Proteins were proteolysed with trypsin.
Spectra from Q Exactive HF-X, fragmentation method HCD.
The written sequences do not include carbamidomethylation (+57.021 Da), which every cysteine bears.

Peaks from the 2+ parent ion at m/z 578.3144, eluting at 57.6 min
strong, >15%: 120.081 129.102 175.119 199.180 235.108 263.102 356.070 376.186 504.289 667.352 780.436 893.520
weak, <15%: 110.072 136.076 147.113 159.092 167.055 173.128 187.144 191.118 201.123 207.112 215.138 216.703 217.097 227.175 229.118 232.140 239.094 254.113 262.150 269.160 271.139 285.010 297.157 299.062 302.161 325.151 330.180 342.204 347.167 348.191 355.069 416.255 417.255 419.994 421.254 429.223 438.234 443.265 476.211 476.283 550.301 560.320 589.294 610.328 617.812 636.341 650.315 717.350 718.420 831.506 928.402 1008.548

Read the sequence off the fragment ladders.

Precursor neutral mass is 1154.614 Da (m/z 578.3144, charge state 2+).

y ions read from the C-terminal end; the starting point is water plus a proton (19.018):
y1 175.119: +156.101 = R
y(n) 417.255: +242.136 = perhaps E + L/I, or K + N (order unknown)
y(n) 504.289: +87.034 = S
y(n) 667.352: +163.063 = Y
y(n) 780.436: +113.084 = L/I
y(n) 893.520: +113.084 = L/I
y(n) 1008.548: +115.028 = D
Gap between the last y ion and the whole peptide (MH+): 147.07 = F

b ladder, starting at 1.007 for a proton, read from the N-terminus:
b2 263.102: +262.095 = perhaps D + F, or M + M (order unknown)
b3 376.186: +113.084 = L/I

These singly charged ions give only part of the sequence: FDLLYS{242.136}R. Each L may be isoleucine.

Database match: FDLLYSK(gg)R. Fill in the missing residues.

242.136 = K(gg) (calculated 242.138)
The whole peptide comes to 1154.608 Da, against 1154.614 measured.

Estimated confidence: high, 99%
Interpreted peaks:
175.119: y1
417.255: y2
504.289: y3
667.352: y4
780.436: y5
893.520: y6
1008.548: y7
263.102: b2
376.186: b3
235.108: a2
348.191: a3
199.180: LL-CO internal
201.123: DL-CO internal
227.175: LL internal
229.118: DL internal
330.180: SK(gg) internal
342.204: DLL internal
120.081: immonium F
136.076: immonium Y